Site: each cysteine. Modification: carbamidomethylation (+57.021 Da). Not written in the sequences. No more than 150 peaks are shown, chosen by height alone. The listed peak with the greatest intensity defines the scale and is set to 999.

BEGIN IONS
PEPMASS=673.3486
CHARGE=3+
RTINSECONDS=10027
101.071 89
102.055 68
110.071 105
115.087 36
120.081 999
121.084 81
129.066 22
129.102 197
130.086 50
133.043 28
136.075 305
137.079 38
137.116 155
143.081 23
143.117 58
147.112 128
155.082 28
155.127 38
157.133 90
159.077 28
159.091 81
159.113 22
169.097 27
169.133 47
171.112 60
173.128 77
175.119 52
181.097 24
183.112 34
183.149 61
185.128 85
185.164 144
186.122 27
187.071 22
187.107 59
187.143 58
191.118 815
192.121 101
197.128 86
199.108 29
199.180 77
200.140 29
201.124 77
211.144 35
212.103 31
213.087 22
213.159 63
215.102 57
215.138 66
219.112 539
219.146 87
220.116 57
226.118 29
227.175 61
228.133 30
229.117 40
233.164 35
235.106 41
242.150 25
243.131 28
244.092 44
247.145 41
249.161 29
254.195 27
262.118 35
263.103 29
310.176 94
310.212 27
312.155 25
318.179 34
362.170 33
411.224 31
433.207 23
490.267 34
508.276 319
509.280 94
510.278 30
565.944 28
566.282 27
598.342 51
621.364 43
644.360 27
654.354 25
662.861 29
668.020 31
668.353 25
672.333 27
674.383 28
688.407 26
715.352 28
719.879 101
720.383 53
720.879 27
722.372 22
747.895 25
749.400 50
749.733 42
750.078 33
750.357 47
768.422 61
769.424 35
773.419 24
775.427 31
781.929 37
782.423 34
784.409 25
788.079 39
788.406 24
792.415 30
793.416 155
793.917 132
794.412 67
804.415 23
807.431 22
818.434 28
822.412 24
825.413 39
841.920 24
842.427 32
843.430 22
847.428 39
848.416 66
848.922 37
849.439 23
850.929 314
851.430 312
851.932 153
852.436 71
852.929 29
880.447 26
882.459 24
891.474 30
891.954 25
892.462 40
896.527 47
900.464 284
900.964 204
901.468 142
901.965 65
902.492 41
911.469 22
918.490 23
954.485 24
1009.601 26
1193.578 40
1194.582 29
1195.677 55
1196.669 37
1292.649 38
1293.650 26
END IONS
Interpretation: AFVDFNEGEIKFIPTYK
Certainty: 0.99
Other candidates: none found
Modified residues: none
Calculated mass: 2017.0197 Da
Matched intensity: 67%
Bond coverage: 14 of 16
Protein: Inositol polyphosphate 5-phosphatase OCRL (OCRL, Q01968)
Taxon: Homo sapiens
Observed mass: 2017.024 Da
Assigned peaks: 147.112 (y(1)+), 310.176 (y(2)+), 411.224 (y(3)+), 508.276 (y(4)+), 621.364 (y(5)+), 768.422 (y(6)+), 896.527 (y(7)+), 1009.601 (y(8)+), 1195.677 (y(10)+), 598.342 (y(10)++), 662.861 (y(11)++), 719.879 (y(12)++), 793.416 (y(13)++), 850.929 (y(14)++), 900.464 (y(15)++), 219.112 (b(2)+), 318.179 (b(3)+), 433.207 (b(4)+), 804.415 (b(14)++), 129.102 (y(1)-H2O+), 130.086 (y(1)-NH3+), 490.267 (y(4)-H2O+), 654.354 (y(11)-NH3++), 784.409 (y(13)-H2O++), 841.920 (y(14)-H2O++), 891.954 (y(15)-NH3++), 191.118 (a(2)+), 159.077 (int. EG-CO), 171.112 (int. PT-CO), 181.097 (int. PT-H2O), 183.149 (int. IP-CO), 187.071 (int. EG), 187.107 (int. VD-CO), 199.108 (int. PT), 211.144 (int. IP), 215.102 (int. VD), 235.106 (int. DF-CO), 244.092 (int. NE), 247.145 (int. FV), 262.118 (int. FN), 263.103 (int. DF), 362.170 (int. FVD), 102.055 (immonium E), 120.081 (immonium F), 136.075 (immonium Y), 121.084 (immonium F M+1), 137.079 (immonium Y M+1), 192.121 (a(2)+ M+1), 220.116 (b(2)+ M+1), 509.280 (y(4)+ M+1), 510.278 (y(4)+ M+2), 720.383 (y(12)++ M+1), 720.879 (y(12)++ M+2), 769.424 (y(6)+ M+1), 793.917 (y(13)++ M+1), 794.412 (y(13)++ M+2), 842.427 (y(14)-H2O++ M+1), 851.430 (y(14)++ M+1), 851.932 (y(14)++ M+2), 852.436 (y(14)++ M+3), 892.462 (y(15)-NH3++ M+1), 900.964 (y(15)++ M+1), 901.468 (y(15)++ M+2), 901.965 (y(15)++ M+3)

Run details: Material from Homo sapiens was analysed. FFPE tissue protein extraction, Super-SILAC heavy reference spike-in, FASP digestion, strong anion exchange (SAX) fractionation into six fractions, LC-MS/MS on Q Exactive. The sample: material: prostate tissue (FFPE radical prostatectomy); extract: whole cell protein extract, SAX fractionated; method: Super-SILAC spike-in reference, Q Exactive. The proteins had been digested by trypsin. MS/MS fragmentation: HCD.